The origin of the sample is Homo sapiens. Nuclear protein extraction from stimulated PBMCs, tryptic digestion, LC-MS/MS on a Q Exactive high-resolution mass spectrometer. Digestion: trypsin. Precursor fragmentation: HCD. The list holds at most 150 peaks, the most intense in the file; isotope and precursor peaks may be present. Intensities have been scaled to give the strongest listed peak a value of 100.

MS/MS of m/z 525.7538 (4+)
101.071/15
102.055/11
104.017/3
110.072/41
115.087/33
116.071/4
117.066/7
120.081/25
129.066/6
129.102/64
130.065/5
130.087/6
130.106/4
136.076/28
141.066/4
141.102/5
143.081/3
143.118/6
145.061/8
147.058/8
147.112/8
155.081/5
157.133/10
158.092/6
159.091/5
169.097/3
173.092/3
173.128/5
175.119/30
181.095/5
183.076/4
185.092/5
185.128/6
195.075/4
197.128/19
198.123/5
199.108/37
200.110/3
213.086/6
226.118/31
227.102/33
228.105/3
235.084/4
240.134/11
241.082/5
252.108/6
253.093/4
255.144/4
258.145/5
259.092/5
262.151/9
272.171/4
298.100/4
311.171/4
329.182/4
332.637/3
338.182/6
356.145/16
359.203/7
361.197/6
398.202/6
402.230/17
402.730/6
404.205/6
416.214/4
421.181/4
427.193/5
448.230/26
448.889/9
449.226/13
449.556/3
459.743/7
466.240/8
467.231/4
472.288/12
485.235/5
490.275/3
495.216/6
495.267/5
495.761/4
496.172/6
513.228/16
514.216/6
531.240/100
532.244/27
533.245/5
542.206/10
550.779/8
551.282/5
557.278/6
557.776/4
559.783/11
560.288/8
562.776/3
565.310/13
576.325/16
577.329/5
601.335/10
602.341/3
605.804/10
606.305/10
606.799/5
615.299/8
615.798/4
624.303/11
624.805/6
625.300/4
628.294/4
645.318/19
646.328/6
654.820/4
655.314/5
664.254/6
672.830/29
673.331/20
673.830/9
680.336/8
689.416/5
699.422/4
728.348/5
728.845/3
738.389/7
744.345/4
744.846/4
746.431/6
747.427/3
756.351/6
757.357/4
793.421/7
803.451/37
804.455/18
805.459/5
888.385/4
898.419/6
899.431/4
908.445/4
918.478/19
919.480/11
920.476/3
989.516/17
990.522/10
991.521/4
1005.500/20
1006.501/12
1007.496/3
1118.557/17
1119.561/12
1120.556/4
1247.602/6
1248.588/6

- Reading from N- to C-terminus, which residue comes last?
  It is arginine (R).

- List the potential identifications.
  KEASDPQPEEADGGLKSWR
Confidence: 99%

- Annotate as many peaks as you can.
  y1 (175.12) | y2 (361.20) | y3 (448.23) | y4 (576.33) | y6 (746.43) | y7 (803.45) | y7^2 (402.23) | y8 (918.48) | y8^2 (459.74) | y9 (989.52) | y9^2 (495.27) | y10 (1118.56) | y10^2 (559.78) | y11 (1247.60) | y11^2 (624.30) | y12^2 (672.83) | y12^3 (448.89) | b2 (258.15) | b3 (329.18) | b4 (416.21) | b5 (531.24) | b6 (628.29) | b7 (756.35) | y1-NH3 (158.09) | y10-H2O^2 (550.78) | y11-H2O^2 (615.30) | y13-NH3^2 (728.35) | b2-H2O (240.13) | b3-H2O (311.17) | b4-H2O (398.20) | b5-H2O (513.23) | b5-NH3 (514.22) | internal PEE (356.15) | internal PEEAD (542.21) | imm(Q) (101.07) | imm(E) (102.06) | imm(W) (159.09) | y7^2 isotope (402.73) | y12^3 isotope (449.23) | y12^3 2nd isotope (449.56) | b5 isotope (532.24) | b5 2nd isotope (533.25) | y10-H2O^2 isotope (551.28) | y10^2 isotope (560.29) | y4 isotope (577.33) | y11-H2O^2 isotope (615.80) | y11^2 isotope (624.81) | y12^2 isotope (673.33) | y12^2 2nd isotope (673.83) | y13-NH3^2 isotope (728.85) | b7 isotope (757.36) | y7 isotope (804.46) | y7 2nd isotope (805.46) | y8 isotope (919.48) | y8 2nd isotope (920.48) | y9 isotope (990.52) | y9 2nd isotope (991.52) | y10 isotope (1119.56) | y10 2nd isotope (1120.56)

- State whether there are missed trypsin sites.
  2 missed, following K1 and K16.

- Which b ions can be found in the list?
  b2, b3, b4, b5, b6 and b7.

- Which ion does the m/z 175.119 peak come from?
  The signal at m/z 175.119 corresponds to y1, namely the last residue (R), charge 1+.